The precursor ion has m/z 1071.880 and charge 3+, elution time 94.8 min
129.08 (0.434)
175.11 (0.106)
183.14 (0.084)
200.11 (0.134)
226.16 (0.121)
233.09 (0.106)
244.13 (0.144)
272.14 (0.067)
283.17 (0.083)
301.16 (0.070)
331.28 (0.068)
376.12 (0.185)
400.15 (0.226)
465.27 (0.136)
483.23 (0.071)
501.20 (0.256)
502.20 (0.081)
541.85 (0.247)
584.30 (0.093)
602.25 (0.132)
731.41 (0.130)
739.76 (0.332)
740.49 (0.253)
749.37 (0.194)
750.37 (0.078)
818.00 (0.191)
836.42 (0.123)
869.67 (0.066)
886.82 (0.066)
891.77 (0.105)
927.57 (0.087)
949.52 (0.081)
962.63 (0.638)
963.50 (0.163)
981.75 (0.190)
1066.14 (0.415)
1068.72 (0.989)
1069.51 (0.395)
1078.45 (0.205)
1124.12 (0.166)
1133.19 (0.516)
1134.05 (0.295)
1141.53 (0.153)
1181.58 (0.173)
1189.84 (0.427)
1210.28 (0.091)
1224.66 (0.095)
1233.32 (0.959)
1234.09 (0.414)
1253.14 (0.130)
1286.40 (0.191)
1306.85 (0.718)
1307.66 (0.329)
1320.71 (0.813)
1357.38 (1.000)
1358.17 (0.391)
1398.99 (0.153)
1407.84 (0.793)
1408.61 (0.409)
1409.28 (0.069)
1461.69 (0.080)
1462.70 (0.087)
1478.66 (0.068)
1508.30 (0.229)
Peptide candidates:
1. VGDKTTFSLEPDAAFGVPSPDLIQYFSRR	high, 99%
Mods: none; Calculated mass: 3212.6142 Da; Bonds covered: 16 of 28; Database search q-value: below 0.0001
Fragment ions: 129.08: a2, 175.11: y1, 244.13: a3, 272.14: b3, 283.17: y4²⁺, 331.28: y2, 400.15: b4, 483.23: b5-H2O, 501.20: b5, 502.20: b5 13C, 541.85: y8²⁺, 584.30: b6-H2O, 602.25: b6, 731.41: b7-H2O, 739.76: y12²⁺, 749.37: b7, 750.37: b7 13C, 818.00: y14²⁺, 836.42: b8, 891.77: y15²⁺, 949.52: b9, 962.63: y17²⁺, 981.75: y26³⁺, 1066.14: p-H2O³⁺, 1068.72: y19²⁺, 1078.45: b10, 1124.12: y20-H2O²⁺, 1133.19: y20²⁺, 1189.84: y21²⁺, 1233.32: y22²⁺, 1306.85: y23²⁺, 1357.38: y24²⁺, 1398.99: b26²⁺ or y25-H2O²⁺, 1407.84: y25²⁺, 1461.69: y12-NH3, 1462.70: y26-H2O²⁺, 1478.66: y12

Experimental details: Protein digestion was performed with trypsin. Run on Orbitrap Fusion, fragmented with HCD. The fragment scans are low resolution (about ±0.5 m/z).